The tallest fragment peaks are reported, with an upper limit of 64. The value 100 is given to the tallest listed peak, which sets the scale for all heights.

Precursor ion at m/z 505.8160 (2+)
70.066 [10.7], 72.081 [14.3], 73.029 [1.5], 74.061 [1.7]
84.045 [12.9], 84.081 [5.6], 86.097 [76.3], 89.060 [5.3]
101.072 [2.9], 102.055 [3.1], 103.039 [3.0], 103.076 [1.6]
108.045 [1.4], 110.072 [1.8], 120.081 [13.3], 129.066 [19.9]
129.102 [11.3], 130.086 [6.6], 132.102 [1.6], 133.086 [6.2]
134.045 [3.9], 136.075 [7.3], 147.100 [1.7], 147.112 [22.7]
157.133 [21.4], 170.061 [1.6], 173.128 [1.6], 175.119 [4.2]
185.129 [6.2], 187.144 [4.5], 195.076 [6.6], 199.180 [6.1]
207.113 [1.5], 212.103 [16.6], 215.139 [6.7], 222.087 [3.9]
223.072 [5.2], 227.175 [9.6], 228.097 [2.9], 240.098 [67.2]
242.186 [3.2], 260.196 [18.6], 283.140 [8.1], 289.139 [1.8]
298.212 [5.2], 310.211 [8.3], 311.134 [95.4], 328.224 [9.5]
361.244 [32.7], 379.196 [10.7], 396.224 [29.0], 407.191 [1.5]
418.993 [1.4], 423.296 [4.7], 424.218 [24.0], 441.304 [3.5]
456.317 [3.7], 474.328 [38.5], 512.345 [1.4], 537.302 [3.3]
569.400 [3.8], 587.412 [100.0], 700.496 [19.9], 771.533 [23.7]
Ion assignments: 147.112 -> y1 +K; 260.196 -> y2 +L; 361.244 -> y3 +T; 474.328 -> y4 +L; 587.412 -> y5 +L; 700.496 -> y6 +I; 771.533 -> y7 +A; 240.098 -> b2 +[-17.0265]-QQ; 311.134 -> b3 +A; 424.218 -> b4 +I; 537.302 -> b5 +L; 129.102 -> y1-H2O; 130.086 -> y1-NH3; 242.186 -> y2-H2O; 456.317 -> y4-H2O; 569.400 -> y5-H2O; 222.087 -> b2-H2O; 223.072 -> b2-NH3; 407.191 -> b4-NH3; 84.045 -> a1; 212.103 -> a2; 283.140 -> a3; 396.224 -> a4; 157.133 -> internal-AI-CO; 185.129 -> internal-AI; 187.144 -> internal-LT-CO; 199.180 -> internal-IL-CO; 215.139 -> internal-LT; 227.175 -> internal-IL; 298.212 -> internal-AIL; 310.211 -> internal-LLT-H2O; 328.224 -> internal-LLT; 441.304 -> internal-ILLT; 74.061 -> Imm-T; 84.081 -> Imm-K-NH3; 86.097 -> Imm-L/I; 101.072 -> Imm-Q
Likeliest peptide: [-17.0265]-QQAILLTLK
Estimated confidence: 0.99
Could also be: n/a
Elemental formula: C47H83N11O13
Intensity explained: 84%
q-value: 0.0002
Order not shown by the fragments: Q1-Q2

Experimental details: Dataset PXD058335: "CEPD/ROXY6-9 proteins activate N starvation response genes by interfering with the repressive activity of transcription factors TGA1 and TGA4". This one is from Arabidopsis thaliana. The digestion used trypsin. The measurements were made on Q Exactive HF. Note that fragments of known charge are reported as if singly charged.